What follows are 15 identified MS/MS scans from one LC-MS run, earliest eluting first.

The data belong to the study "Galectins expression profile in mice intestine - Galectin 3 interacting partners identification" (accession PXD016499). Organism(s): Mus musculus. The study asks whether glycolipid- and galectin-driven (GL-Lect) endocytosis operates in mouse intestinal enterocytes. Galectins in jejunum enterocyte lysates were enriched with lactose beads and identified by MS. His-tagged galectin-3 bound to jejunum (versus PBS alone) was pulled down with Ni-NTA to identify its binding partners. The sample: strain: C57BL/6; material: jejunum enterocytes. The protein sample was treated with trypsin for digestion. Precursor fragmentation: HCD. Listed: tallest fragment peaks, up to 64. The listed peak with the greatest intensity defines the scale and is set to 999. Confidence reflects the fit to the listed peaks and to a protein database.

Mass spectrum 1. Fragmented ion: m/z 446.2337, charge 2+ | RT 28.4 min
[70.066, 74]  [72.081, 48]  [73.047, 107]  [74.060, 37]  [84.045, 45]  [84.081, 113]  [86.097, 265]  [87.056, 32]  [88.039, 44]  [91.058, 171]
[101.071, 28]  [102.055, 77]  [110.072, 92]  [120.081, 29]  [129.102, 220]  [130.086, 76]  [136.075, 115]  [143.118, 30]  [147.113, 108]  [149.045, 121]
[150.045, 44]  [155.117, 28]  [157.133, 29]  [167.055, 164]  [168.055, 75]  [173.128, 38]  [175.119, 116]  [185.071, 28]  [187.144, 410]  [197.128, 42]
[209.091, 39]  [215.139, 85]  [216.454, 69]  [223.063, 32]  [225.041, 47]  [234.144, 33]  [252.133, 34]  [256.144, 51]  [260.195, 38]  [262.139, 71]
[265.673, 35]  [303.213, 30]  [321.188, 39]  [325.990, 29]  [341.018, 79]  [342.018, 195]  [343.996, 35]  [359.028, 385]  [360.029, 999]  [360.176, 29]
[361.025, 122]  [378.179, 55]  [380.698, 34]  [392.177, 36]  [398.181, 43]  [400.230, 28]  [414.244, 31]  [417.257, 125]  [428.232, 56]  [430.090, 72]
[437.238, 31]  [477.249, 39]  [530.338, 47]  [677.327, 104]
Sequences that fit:
#1 TLAEVC[Carbamidomethyl]AK	secure, 98%
Peak labels: a2+ = 187.144, Imm-L/I = 86.097, y1-H2O+ = 129.102, Imm-K-NH3 = 84.081, y1+ = 147.113, y6+ = 677.327, b2+ = 215.139, Imm-E = 102.055, y1-NH3+ = 130.086, y3+ = 378.179, Imm-V = 72.081, Imm-E-H2O = 84.045, b2-H2O+ = 197.128, y4+ = 477.249, a1+ = 74.060

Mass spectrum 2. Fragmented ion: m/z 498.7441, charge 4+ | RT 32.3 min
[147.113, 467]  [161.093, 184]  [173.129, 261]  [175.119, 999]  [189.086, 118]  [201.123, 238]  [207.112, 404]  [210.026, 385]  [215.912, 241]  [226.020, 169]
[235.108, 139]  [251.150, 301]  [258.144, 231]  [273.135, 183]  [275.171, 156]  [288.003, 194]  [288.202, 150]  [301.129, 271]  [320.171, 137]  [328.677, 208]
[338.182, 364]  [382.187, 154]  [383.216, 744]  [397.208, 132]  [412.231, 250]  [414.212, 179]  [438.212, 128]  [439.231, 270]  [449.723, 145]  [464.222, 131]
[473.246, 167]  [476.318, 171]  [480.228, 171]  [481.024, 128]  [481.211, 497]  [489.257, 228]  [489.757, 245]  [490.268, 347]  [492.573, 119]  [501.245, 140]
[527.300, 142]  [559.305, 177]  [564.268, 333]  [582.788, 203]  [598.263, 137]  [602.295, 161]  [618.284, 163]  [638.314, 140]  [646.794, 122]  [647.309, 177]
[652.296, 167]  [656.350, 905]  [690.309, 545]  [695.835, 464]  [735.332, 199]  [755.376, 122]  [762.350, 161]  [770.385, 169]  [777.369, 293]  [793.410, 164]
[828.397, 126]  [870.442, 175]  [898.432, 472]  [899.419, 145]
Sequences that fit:
#1 TSLHYPESFHHPFHQK	secure, 99%
Peak labels: y5+ = 656.350, y1+ = 147.113, y11++ = 695.835, internal SLH = 338.182, y13+++ = 564.268, y12++ = 777.369, b4+ = 439.231, y3+ = 412.231, y2-NH3+ = 258.144, y5++ = 328.677, y9++ = 582.788, a2+ = 161.093, internal LHY = 414.212, y10++ = 647.309, y4+ = 559.305, y6+ = 793.410, b5+ = 602.295, y2+ = 275.171, internal HPF = 382.187, internal SLHY = 501.245, y5-NH3++ = 320.171, internal PESFH = 598.263, y6++ = 397.208, y11+++ = 464.222, b7+ = 828.397, b2+ = 189.086

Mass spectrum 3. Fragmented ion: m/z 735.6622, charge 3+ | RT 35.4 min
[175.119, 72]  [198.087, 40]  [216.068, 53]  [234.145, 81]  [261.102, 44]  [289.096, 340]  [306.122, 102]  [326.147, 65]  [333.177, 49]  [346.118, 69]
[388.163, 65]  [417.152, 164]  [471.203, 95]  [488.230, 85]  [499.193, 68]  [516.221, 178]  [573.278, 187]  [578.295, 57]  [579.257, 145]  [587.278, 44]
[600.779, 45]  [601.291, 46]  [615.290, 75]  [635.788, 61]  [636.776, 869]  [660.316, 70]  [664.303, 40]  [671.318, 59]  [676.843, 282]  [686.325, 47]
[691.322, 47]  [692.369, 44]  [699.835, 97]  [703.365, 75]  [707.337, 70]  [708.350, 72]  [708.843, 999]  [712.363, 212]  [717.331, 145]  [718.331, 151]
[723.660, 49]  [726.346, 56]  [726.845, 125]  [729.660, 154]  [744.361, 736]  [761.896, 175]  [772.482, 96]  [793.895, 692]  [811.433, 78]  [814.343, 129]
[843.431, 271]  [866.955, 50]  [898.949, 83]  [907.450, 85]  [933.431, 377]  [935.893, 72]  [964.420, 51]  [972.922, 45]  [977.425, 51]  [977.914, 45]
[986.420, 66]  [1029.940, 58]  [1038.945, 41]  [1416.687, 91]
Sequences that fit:
#1 LEEDRENRDDPEEWGTSK	probable, 90%
Peak labels: b10++ = 636.776, y8+ = 933.431, y9-NH3++ = 516.221, parent-H2O+++ = 729.660, y12++ = 717.331, b9++ = 579.257, b13++ = 814.343, y2+ = 234.145, b15++ = 935.893, y6+ = 707.337, b16++ = 986.420, b17++ = 1029.940, y5+ = 578.295, b16-H2O++ = 977.425, b16-NH3++ = 977.914, y16-H2O++ = 972.922

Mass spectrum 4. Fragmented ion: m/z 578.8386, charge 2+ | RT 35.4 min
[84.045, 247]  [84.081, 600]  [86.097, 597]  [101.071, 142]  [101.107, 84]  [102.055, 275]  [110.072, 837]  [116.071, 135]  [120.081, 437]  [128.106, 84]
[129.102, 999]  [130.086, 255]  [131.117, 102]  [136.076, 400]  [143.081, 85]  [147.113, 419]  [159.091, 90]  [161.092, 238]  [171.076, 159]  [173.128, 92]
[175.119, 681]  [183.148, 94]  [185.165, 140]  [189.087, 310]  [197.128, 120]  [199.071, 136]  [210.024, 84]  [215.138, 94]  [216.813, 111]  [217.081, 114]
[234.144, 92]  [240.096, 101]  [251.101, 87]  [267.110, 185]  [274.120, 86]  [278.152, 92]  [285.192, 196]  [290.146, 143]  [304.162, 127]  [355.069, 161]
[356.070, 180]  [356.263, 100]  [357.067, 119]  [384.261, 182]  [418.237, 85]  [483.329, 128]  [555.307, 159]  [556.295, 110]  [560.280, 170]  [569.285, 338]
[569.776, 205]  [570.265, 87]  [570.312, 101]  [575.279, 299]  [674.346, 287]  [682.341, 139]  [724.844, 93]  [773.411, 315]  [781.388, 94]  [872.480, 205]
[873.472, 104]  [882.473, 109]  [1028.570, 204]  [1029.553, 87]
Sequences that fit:
#1 KGVVVVGVEDR	secure, 99%
Peak labels: y1+ = 175.119, Imm-K-NH3 = 84.081, y7+ = 773.411, y5+ = 575.279, y6+ = 674.346, Imm-E = 102.055, Imm-E-H2O = 84.045, y8+ = 872.480, y10+ = 1028.570, b3+ = 285.192, b4+ = 384.261, y2+ = 290.146, b5+ = 483.329, a4+ = 356.263, a1+ = 101.107

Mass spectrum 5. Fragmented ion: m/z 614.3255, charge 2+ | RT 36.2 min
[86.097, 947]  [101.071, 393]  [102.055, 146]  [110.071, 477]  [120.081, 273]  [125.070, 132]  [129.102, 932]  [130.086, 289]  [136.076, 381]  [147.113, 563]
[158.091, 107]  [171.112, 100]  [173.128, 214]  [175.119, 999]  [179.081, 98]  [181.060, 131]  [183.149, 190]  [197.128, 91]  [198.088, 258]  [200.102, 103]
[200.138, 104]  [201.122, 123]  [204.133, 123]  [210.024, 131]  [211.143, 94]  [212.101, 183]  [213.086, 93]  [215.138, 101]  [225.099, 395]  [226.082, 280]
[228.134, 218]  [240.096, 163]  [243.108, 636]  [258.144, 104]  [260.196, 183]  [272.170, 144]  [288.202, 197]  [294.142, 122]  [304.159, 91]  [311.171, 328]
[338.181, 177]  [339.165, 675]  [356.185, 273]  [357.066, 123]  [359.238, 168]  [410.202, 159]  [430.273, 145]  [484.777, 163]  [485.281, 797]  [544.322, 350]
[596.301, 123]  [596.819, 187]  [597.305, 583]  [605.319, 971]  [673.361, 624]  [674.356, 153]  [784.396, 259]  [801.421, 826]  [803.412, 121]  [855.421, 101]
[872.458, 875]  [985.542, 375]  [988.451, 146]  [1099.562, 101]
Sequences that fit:
#1 QNLAQENAALR	secure, 99%
Peak labels: y1+ = 175.119, parent-H2O++ = 605.319, Imm-L/I = 86.097, y8+ = 872.458, y7+ = 801.421, b3-NH3+ = 339.165, b2+ = 243.108, y6+ = 673.361, b2-H2O+ = 225.099, a1+ = 101.071, y9+ = 985.542, y5+ = 544.322, b2-NH3+ = 226.082, y7-NH3+ = 784.396, internal NL = 228.134, y2+ = 288.202, b3-H2O+ = 338.181, y3+ = 359.238, b4-NH3+ = 410.202, Imm-E = 102.055, y4+ = 430.273, y1-NH3+ = 158.091, internal NL-CO = 200.138, internal AQ = 200.102

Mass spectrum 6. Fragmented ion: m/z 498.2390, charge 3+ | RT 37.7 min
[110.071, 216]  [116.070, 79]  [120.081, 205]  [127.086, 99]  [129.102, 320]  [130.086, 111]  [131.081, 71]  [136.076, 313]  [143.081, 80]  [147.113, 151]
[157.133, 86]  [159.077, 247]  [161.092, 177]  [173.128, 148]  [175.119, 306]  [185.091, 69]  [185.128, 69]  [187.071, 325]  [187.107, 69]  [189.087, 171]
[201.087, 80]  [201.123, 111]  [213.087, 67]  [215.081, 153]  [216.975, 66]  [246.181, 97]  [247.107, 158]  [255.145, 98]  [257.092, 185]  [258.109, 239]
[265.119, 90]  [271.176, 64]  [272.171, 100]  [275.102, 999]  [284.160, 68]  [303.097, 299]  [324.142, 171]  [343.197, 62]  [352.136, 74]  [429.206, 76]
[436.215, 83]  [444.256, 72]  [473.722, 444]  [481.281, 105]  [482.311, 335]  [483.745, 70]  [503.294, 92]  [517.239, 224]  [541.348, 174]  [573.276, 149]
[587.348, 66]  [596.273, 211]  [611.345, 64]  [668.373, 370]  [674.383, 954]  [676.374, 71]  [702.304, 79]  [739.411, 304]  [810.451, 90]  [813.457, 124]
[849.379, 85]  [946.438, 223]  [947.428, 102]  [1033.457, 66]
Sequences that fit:
#1 TSLSASPFEHSSSR	secure, 99%
Peak labels: y8++ = 473.722, y1+ = 175.119, y9++ = 517.239, y8+ = 946.438, Imm-H = 110.071, y11++ = 596.273, Imm-F = 120.081, a2+ = 161.092, b2+ = 189.087, y5+ = 573.276, y7+ = 849.379, y4+ = 436.215, b3-H2O+ = 284.160, y9+ = 1033.457

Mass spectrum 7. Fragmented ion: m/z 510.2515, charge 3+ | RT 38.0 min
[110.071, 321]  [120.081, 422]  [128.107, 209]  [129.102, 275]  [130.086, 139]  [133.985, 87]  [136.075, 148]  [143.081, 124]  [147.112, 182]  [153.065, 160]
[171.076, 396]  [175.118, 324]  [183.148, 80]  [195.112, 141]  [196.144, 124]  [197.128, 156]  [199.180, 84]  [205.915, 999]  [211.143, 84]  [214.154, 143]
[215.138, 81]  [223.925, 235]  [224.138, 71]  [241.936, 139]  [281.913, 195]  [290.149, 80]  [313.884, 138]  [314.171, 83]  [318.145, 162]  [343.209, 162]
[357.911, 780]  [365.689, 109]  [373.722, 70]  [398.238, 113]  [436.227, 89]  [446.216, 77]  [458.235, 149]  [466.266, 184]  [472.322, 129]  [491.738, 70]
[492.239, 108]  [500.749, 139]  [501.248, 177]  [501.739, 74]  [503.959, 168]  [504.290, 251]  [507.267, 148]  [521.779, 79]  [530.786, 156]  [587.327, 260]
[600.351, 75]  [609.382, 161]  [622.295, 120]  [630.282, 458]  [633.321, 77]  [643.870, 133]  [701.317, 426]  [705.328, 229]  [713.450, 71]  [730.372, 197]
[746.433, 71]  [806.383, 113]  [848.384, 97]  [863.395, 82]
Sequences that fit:
#1 VEHFASQPEESLR	probable, 90%
Peak labels: Imm-F = 120.081, y1+ = 175.118, Imm-H = 110.071, y6+ = 730.372, y6++ = 365.689, y5+ = 633.321

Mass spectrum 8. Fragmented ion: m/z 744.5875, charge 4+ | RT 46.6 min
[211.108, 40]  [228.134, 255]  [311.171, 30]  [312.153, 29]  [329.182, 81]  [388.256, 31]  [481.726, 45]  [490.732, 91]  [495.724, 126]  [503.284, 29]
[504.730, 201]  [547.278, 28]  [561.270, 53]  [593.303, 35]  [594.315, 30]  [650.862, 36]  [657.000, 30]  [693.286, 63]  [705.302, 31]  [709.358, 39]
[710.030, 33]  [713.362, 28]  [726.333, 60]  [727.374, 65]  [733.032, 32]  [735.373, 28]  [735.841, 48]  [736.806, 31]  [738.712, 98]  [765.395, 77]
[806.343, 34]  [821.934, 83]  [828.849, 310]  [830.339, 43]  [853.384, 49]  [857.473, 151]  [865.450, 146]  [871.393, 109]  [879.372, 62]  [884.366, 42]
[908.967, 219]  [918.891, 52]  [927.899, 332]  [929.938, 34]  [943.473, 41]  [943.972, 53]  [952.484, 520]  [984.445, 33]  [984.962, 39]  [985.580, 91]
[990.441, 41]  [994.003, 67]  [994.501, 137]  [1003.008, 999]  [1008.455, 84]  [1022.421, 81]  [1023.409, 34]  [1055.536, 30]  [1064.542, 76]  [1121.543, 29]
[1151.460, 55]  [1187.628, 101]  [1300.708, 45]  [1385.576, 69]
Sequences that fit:
#1 EGGHIVYDHLPTPSSPHESENEEC[Carbamidomethyl]VR	probable, 90%
Peak labels: y16++ = 927.899, y14++ = 828.849, b9++ = 504.730, b9-H2O++ = 495.724, b8+ = 871.393, b9+ = 1008.455, y8+ = 1022.421, y11+ = 1385.576, y11++ = 693.286, y15++ = 879.372, y9+ = 1151.460, b10++ = 561.270, y16-H2O++ = 918.891, b8-H2O+ = 853.384, b9-H2O+ = 990.441, b6+ = 593.303, y6+ = 806.343, y17++ = 984.445, y12++ = 736.806, b10+ = 1121.543
Likely interfering peptide: NLTSSSLNDISDKPEKDQLK, charge 3, m/z 744.72; its peaks: b2+ = 228.134, b3+ = 329.182, y3+ = 388.256, y4+ = 503.284, y7+ = 857.473, y10+ = 1187.628, y11+ = 1300.708

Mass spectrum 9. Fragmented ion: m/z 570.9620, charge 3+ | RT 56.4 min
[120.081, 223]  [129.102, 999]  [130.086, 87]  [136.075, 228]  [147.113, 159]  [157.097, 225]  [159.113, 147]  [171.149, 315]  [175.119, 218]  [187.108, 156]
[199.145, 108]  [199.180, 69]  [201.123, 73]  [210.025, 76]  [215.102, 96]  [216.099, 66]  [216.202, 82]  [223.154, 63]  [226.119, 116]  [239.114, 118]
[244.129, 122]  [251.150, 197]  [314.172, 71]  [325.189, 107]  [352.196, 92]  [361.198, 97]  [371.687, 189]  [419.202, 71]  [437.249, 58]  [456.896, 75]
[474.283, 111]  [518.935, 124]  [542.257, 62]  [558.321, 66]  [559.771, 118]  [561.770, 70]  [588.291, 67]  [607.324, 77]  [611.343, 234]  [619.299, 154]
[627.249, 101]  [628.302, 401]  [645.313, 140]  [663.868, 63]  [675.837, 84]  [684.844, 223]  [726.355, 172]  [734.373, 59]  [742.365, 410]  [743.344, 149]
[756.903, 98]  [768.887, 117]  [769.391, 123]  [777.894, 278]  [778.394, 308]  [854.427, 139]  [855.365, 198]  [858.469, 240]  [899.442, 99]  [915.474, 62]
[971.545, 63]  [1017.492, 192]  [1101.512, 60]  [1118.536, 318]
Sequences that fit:
#1 GVSVLHTYQDHLWR	secure, 99%
Peak labels: a2+ = 129.102, y9++ = 628.302, y8+ = 1118.536, y12++ 13C = 778.394, y12++ = 777.894, y4+ = 611.343, Imm-Y = 136.075, b2+ = 157.097, y10++ = 684.844, y1+ = 175.119, internal LH = 251.150, y7+ = 1017.492, internal VS = 187.108, b11++ = 619.299, internal VS-CO = 159.113, y6+ = 854.427, y12+++ = 518.935, b13++ 13C = 769.391, b3+ = 244.129, y8++ = 559.771, internal HT = 239.114, b13++ = 768.887, b3-H2O+ = 226.119, y3+ = 474.283, b4-H2O+ = 325.189, y2+ = 361.198, internal LHT = 352.196, b12++ = 675.837, y6-NH3++ = 419.202, internal LH-CO = 223.154, b10-NH3++ = 542.257, y8-NH3+ = 1101.512, y11++ = 734.373, internal SVLH = 437.249

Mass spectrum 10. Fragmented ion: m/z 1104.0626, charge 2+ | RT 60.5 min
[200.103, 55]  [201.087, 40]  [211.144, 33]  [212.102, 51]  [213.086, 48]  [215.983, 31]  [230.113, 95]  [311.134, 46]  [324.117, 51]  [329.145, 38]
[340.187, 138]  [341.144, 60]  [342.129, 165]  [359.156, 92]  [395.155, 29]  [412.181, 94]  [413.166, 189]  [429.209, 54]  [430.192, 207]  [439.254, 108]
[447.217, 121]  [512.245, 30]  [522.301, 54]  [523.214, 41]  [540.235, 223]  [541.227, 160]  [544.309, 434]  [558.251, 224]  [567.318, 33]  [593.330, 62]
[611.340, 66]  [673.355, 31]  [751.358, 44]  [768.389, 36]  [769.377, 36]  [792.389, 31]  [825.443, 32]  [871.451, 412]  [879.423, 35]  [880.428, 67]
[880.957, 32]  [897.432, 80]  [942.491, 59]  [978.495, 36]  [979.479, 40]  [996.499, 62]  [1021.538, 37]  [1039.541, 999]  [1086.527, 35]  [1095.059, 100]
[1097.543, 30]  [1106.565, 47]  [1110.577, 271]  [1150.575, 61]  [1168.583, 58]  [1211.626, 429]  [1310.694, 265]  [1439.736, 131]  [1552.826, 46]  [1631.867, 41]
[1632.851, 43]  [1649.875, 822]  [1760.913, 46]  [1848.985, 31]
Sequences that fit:
#1 QTEAQPLEVTAPAPTEPQATK	secure, 99%
Peak labels: y10+ = 1039.541, y16+ = 1649.875, y5+ = 544.309, y12+ = 1211.626, y8+ = 871.451, y11+ = 1110.577, y13+ = 1310.694, b5+ = 558.251, b4+ = 430.192, b4-NH3+ = 413.166, b3-NH3+ = 342.129, b5-NH3+ = 541.227, internal PLE = 340.187, y14+ = 1439.736, internal PLEV = 439.254, parent-H2O++ = 1095.059, b2+ = 230.113, b4-H2O+ = 412.181, b3+ = 359.156, b8+ = 897.432, internal PLEVTA = 611.340, b9+ = 996.499, b11-H2O+ = 1150.575, b3-H2O+ = 341.144, y9+ = 942.491, b11+ = 1168.583, internal AQ = 200.103, b2-H2O+ = 212.102, b2-NH3+ = 213.086, y15+ = 1552.826, internal EAQ-H2O = 311.134, y17-NH3+ = 1760.913, b7-NH3+ = 751.358, y16-NH3+ = 1632.851, y16-H2O+ = 1631.867, internal EA = 201.087, b9-NH3+ = 979.479, internal EAQ = 329.145, y10-H2O+ = 1021.538, b7+ = 768.389, b9-H2O+ = 978.495, b8-H2O+ = 879.423, internal PL = 211.144, y16++ = 825.443, y17-NH3++ = 880.957, y6+ = 673.355, b10+ = 1097.543

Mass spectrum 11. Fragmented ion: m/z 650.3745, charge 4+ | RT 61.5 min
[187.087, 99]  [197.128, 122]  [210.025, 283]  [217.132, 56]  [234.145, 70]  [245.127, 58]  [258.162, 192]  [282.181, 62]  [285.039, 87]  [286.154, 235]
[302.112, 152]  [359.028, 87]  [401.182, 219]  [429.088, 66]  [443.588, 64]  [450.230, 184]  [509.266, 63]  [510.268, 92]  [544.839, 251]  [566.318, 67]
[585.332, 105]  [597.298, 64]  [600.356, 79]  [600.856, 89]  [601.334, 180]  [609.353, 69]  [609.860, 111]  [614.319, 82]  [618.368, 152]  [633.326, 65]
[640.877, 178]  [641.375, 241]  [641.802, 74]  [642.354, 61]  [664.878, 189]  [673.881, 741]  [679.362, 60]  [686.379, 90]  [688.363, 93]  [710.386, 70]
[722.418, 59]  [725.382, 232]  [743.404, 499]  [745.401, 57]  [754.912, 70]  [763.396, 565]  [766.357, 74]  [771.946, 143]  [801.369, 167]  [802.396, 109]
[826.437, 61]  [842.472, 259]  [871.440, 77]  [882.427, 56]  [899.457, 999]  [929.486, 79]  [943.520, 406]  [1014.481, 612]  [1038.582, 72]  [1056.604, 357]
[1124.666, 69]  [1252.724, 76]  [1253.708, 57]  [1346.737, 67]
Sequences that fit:
#1 FPAIHKPIAVGSQPVLTVGTTHISK	secure, 99%
Peak labels: b13++ = 673.881, y7+ = 743.404, y9+ = 943.520, y10+ = 1056.604, y8+ = 842.472, y7-H2O+ = 725.382, b13-H2O++ = 664.878, b12-NH3++ = 601.334, b15++ = 771.946, b12++ = 609.860, y5+ = 585.332, y6+ = 686.379, b12-H2O++ = 600.856, y12+ = 1252.724, y10-H2O+ = 1038.582, y2+ = 234.145, b5+ = 566.318, b13+ = 1346.737, internal PAI = 282.181, b14++ = 722.418, b2+ = 245.127, a2+ = 217.132

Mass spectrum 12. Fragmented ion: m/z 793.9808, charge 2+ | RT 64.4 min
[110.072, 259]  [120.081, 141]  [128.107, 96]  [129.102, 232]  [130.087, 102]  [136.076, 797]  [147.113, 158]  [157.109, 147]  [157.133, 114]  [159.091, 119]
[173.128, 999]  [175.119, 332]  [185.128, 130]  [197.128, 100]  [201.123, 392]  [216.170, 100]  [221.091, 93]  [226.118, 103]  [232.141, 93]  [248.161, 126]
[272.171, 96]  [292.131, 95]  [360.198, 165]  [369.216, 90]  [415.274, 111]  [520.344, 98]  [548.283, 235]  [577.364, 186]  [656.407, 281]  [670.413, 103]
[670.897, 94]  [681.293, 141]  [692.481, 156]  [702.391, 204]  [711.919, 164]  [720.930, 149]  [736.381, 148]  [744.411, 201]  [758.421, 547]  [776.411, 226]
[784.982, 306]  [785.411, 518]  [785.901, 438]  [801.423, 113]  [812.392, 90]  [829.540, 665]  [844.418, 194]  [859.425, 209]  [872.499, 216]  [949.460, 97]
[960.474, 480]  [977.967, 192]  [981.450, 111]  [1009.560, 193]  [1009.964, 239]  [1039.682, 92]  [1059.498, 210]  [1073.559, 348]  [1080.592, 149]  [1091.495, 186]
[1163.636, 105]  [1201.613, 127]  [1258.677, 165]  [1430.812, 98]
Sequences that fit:
#1 RPVLLLHPLGGWTK	probable, 90%
Peak labels: b7+ = 829.540, y7+ = 758.421, parent-H2O++ = 784.982, Imm-H = 110.072, y5+ = 548.283, y1-H2O+ = 129.102, b11++ = 577.364, b13-H2O++ = 711.919, y1+ = 147.113, b6+ = 692.481, b13++ = 720.930, y2+ = 248.161, Imm-W = 159.091, b7++ = 415.274, y1-NH3+ = 130.087, b9++ = 520.344, b9+ = 1039.682
Likely interfering peptide: ALTTQLTDAELAQGR, charge 2, m/z 794.42; its peaks: y1+ = 175.119, b2+ = 185.128, y2+ = 232.141, y3+ = 360.198, y8+ = 859.425, y9+ = 960.474, y10+ = 1073.559, y11+ = 1201.613

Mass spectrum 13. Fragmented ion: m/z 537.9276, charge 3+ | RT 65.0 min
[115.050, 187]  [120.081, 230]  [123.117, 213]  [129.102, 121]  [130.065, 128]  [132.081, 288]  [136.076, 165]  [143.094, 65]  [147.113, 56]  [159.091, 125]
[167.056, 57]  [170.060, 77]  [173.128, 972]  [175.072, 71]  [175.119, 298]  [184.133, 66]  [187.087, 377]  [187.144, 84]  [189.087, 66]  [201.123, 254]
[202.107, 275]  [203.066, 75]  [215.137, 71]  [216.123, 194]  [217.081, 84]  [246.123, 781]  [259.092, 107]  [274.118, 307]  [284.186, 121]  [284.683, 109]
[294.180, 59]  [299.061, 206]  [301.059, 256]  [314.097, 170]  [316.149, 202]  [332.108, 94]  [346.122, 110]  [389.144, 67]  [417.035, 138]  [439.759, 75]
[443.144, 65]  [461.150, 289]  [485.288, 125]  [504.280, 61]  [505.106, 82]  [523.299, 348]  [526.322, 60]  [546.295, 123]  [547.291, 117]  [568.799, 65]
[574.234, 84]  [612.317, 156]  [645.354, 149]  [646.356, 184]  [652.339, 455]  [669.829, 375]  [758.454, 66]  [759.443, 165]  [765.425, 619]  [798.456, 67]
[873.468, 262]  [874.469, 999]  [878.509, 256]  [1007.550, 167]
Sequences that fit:
#1 SWDSEEILEGYKR	secure, 99%
Peak labels: a2+ = 246.123, y6+ = 765.425, y5+ = 652.339, y11++ = 669.829, y4+ = 523.299, b2+ = 274.118, y1+ = 175.119, internal DSEE = 461.150, y7+ = 878.509, internal DSE-H2O = 314.097, y8+ = 1007.550, Imm-Y = 136.076, y10++ = 612.317, Imm-W = 159.091, internal SEE = 346.122, internal DSE = 332.108, y7++ = 439.759, b3+ = 389.144, y9++ = 568.799, y8++ = 504.280

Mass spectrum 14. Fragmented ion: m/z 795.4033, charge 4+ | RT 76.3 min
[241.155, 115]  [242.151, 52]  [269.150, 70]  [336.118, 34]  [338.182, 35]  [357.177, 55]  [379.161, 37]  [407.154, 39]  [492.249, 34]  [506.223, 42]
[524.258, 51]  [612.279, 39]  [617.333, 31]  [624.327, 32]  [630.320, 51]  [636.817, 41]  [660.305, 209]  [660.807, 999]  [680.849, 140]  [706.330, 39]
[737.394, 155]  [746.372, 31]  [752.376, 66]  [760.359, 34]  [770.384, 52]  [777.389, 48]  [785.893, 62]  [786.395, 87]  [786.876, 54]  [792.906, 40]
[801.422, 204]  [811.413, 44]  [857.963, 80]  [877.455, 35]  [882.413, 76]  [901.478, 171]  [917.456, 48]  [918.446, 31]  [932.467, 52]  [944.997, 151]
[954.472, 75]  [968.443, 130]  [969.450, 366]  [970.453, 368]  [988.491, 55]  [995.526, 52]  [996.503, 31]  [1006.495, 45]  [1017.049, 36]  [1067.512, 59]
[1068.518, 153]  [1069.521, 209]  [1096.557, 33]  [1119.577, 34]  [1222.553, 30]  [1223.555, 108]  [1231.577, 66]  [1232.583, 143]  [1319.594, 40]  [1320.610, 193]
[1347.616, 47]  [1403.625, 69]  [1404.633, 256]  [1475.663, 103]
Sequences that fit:
#1 FAAEHTIFASNTSSLQITNIANATTRQDR	probable, 90%
Peak labels: y14++ = 801.422, y16++ = 901.478, y13++ = 737.394, y17++ = 944.997, y12++ = 680.849, y15++ = 857.963, b7-H2O+ = 752.376, b9+ = 988.491, y18++ = 995.526, b7+ = 770.384, y11++ = 630.320, b8+ = 917.456, y14-NH3++ = 792.906, y5++ = 338.182
Likely interfering peptide: IAGDYVSEEVWYR, charge 2, m/z 793.88; its peaks: b3+ = 242.151, b4+ = 357.177, y7+ = 968.443, y8+ = 1067.512

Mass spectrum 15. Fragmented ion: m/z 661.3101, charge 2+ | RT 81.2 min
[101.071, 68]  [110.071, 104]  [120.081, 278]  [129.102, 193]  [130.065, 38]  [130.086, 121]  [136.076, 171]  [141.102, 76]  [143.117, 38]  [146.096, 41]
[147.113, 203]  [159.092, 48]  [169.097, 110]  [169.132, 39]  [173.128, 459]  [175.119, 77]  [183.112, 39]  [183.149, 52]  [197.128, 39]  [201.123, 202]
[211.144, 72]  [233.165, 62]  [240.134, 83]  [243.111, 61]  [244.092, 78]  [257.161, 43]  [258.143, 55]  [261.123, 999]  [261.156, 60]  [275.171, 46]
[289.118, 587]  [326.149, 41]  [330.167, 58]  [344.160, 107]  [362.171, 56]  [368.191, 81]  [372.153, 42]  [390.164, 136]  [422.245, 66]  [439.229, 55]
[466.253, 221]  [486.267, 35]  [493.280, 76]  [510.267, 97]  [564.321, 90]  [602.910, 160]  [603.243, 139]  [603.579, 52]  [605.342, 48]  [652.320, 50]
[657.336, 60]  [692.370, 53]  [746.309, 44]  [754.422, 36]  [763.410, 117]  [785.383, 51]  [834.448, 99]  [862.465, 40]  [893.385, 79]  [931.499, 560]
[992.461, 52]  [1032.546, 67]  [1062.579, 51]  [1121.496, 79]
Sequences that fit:
#1 TVEVFC[Carbamidomethyl]EYFK	secure, 99%
Peak labels: a2+ = 173.128, Imm-F = 120.081, y1+ = 147.113, b2+ = 201.123, y1-H2O+ = 129.102, Imm-Y = 136.076, y1-NH3+ = 130.086, y6+ = 893.385, y8+ = 1121.496, b3+ = 330.167, y7+ = 992.461, b2-H2O+ = 183.112